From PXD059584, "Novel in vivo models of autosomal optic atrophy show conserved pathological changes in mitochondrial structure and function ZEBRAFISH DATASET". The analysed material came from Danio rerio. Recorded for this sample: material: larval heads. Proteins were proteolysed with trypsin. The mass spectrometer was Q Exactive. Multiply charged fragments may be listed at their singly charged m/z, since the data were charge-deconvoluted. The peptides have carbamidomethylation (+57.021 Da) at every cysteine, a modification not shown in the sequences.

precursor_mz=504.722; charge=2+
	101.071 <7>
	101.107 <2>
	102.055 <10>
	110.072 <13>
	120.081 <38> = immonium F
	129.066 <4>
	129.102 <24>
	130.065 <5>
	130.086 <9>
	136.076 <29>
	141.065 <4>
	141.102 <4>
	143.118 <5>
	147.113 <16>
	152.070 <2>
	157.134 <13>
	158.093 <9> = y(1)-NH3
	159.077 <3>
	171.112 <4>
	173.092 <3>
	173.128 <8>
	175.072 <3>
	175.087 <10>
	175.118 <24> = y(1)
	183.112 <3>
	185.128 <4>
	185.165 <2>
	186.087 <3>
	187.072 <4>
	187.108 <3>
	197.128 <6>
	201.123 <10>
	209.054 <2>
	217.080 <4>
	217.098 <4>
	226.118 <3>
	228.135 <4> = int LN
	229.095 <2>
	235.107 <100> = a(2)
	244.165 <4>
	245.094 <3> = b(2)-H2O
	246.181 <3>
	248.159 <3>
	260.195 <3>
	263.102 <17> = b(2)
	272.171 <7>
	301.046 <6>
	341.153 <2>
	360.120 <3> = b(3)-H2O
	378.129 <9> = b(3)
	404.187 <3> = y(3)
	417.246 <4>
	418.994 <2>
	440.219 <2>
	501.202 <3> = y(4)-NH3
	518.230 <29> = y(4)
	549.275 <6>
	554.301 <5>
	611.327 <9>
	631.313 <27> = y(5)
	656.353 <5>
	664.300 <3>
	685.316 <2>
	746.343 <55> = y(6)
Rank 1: DFDLNNDR
Match confidence: confident
Close rivals: none
Modified residues: none; Monoisotopic mass: 1007.4308 Da; Share of listed intensity explained: 52%; Protein: Calumenin-A (calua, Q6IQP3); Species: Danio rerio